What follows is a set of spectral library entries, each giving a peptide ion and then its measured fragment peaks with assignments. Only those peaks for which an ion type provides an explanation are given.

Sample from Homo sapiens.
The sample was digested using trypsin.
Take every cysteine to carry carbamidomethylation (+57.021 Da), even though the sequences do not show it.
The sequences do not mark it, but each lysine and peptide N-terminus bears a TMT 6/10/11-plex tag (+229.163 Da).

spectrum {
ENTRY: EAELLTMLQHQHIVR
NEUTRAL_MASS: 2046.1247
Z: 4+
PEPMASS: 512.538
peak m/z I Ion
1 101.072 0.05 immonium Q
2 102.055 0.02 immonium E
3 104.053 0.13 immonium M
4 110.071 0.27 immonium H
5 175.119 0.22 y1
6 187.144 0.02 internal LT-CO
7 197.129 0.03 internal LT-H2O
8 205.101 0.18 internal TM-CO
9 215.139 0.02 internal LT
10 217.138 0.07 internal ML-CO
11 223.155 0.03 internal HI-CO
12 230.170 0.05 whole tag
13 233.095 0.17 internal TM
14 238.128 0.02 internal QH-CO
15 242.149 0.03 internal LQ
16 245.133 0.02 internal ML
17 251.151 0.02 internal HI
18 266.125 0.10 internal QH
19 274.187 0.09 y2
20 328.170 0.05 internal LTM-H2O
21 331.219 0.05 a1
22 346.180 0.02 internal LTM
23 359.214 0.19 b1
24 379.209 0.06 internal LQH
25 387.271 0.13 y3
26 395.230 0.02 y6 2+
27 402.256 0.07 a2
28 430.250 0.29 b2
29 524.330 0.22 y4
30 531.298 0.20 a3
31 559.293 1.00 b3
32 644.379 0.07 a4
33 652.390 0.18 y5
34 672.377 0.48 b4
35 785.459 0.06 b5
36 789.450 0.24 y6
37 900.481 0.02 y7-NH3
38 917.505 0.10 y7
39 1030.590 0.07 y8
}
Probability correct: 99%

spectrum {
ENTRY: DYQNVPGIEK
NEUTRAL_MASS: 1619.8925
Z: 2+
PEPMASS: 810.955
peak m/z I Ion
1 230.170 0.48 whole tag
2 345.199 0.22 b1
3 376.273 0.27 y1
4 508.263 0.19 b2
5 675.422 0.12 y4
6 722.370 0.19 a4
7 750.360 1.00 b4
8 772.478 0.68 y5
9 849.436 0.23 b5
}
Probability correct: 99%

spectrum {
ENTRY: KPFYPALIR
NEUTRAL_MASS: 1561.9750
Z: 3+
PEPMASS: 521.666
peak m/z I Ion
1 112.088 0.04 immonium R-NH3
2 136.076 0.69 immonium Y
3 158.092 0.06 y1-NH3
4 175.119 0.46 y1
5 230.170 1.00 whole tag
6 271.176 0.08 y2-NH3
7 282.181 0.15 internal PAL
8 294.218 0.15 b1 2+
9 395.265 0.05 internal PALI
10 408.193 0.06 internal PFY
11 416.278 0.16 b3 2+
12 472.324 0.06 y4
13 546.334 0.05 b5 2+
14 552.351 0.09 y5-NH3
15 559.431 0.06 a1
16 569.377 0.29 y5
17 581.854 0.30 b6 2+
18 587.429 0.11 b1
19 638.399 0.06 b7 2+
20 689.364 0.04 internal PFYPAL
21 732.441 0.20 y6
22 879.507 0.09 y7
23 976.563 0.62 y8
24 994.608 0.38 b4
}
Probability correct: 99%

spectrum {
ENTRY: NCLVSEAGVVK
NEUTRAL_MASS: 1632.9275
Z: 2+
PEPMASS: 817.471
peak m/z I Ion
1 230.170 1.00 whole tag
2 344.213 0.16 b1
3 376.274 0.71 y1
4 475.345 0.47 y2
5 476.249 0.33 a2
6 504.245 0.43 b2
7 589.329 0.17 a3
8 617.330 0.64 b3
9 631.439 0.28 y4
10 702.468 0.32 y5
11 716.394 0.39 b4
12 803.436 0.13 b5
13 918.556 0.17 y7
14 932.468 0.37 b6
15 1003.512 0.09 b7
16 1017.615 0.12 y8
17 1060.517 0.31 b8
18 1159.593 0.12 b9
}
Probability correct: 99%

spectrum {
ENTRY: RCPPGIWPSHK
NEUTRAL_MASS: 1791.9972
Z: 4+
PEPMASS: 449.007
peak m/z I Ion
1 110.071 0.64 immonium H
2 133.043 0.01 immonium C(cam)
3 155.081 0.04 internal PG
4 159.092 1.00 immonium W
5 185.093 0.02 internal PS
6 193.639 0.01 b1 2+
7 225.099 0.02 internal SH
8 230.170 0.36 whole tag
9 268.165 0.02 internal PGI
10 300.686 0.02 y3 2+
11 365.217 0.02 internal PPGI
12 376.276 0.58 y1
13 386.267 0.06 b1
14 513.335 0.29 y2
15 529.273 0.11 b2-NH3
16 582.355 0.02 y3-H2O
17 600.366 0.12 y3
18 697.422 0.10 y4
19 780.398 0.02 b5-NH3
20 797.429 0.21 b5
21 882.517 0.27 a6
22 893.485 0.02 b6-NH3
23 910.513 0.17 b6
24 1068.597 0.06 a7
25 1096.584 0.02 b7
}
Probability correct: 99%